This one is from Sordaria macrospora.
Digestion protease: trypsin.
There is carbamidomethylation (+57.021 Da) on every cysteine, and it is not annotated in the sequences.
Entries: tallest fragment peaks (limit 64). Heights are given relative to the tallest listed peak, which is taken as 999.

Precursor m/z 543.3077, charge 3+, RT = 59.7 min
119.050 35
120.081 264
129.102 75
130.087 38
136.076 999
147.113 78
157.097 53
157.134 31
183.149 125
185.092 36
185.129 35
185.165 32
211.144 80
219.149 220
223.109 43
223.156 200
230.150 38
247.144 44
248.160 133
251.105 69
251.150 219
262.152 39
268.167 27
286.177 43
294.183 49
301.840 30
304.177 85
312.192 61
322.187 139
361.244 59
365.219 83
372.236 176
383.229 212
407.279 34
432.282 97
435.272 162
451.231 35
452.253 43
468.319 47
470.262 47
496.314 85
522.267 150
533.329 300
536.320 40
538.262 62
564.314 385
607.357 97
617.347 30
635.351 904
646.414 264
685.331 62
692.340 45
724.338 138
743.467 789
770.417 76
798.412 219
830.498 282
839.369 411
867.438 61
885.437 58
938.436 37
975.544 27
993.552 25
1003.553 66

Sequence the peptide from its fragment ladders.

Charge 3+ and m/z 543.3077 put the neutral mass of the precursor at 1626.901 Da.

The y ladder begins at 19.018 (water plus a proton) and is read from the C-terminus:
y1 147.113: +128.095 = K
y2 248.160: +101.047 = T
y3 361.244: +113.084 = L/I
y4 432.282: +71.038 = A
y5 533.329: +101.047 = T
y6 646.414: +113.085 = L/I
y7 743.467: +97.053 = P
y8 830.498: +87.031 = S
y9 993.552: +163.054 = Y
From the end of the y ladder to the whole peptide (MH+): 634.36 = an unread stretch

We read the b series from the N-terminus, starting from a proton (1.007):
b2 251.150: +250.143 = possibly H + L/I (order not shown)
b3 322.187: +71.037 = A
b4 435.272: +113.085 = L/I
b5 564.314: +129.042 = E
b6 635.351: +71.037 = A
b7 798.412: +163.061 = Y
b8 885.437: +87.025 = S

Reading, N- to C-terminus: [250.143 Da]ALEAYSPLTALTK (unresolved stretches are given as masses). L stands for leucine or isoleucine, which have the same mass.

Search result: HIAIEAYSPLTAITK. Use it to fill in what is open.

- HI: calculated 250.143, observed 250.143
Calculated mass 1626.898 Da; observed 1626.901 Da.

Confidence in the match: very high, 99%
Fragment assignments: 136.076: immonium Y; 635.351: b6; 743.467: y7; 564.314: b5; 533.329: y5; 830.498: y8; 646.414: y6; 251.150: b2; 798.412: b7; 383.229: int PLTA; 223.156: a2; 372.236: y7++; 435.272: b4; 322.187: b3; 248.160: y2; 183.149: int PL-CO; 607.357: a6; 432.282: y4; 496.314: int PLTAI; 304.177: b3-H2O; 211.144: int PL; 147.113: y1; 770.417: a7; 129.102: y1-H2O; 251.105: int YS; 312.192: int PLT; 867.438: b8-H2O; 361.244: y3; 885.437: b8; 157.097: int SP-CO; 294.183: int PLT-H2O; 223.109: int YS-CO; 286.177: int LTA; 536.320: a5; 230.150: y2-H2O; 130.087: y1-NH3; 185.092: int SP; 185.129: int IA; 407.279: a4; 157.134: int IA-CO; 268.167: int LTA-H2O; 975.544: y9-H2O; 993.552: y9
Another precursor seems to contribute: FVDWFESR, 2+, precursor 543.26. Ions: 247.144: b2; 262.152: y2; 538.262: y4; 724.338: y5; 839.369: y6; 938.436: y7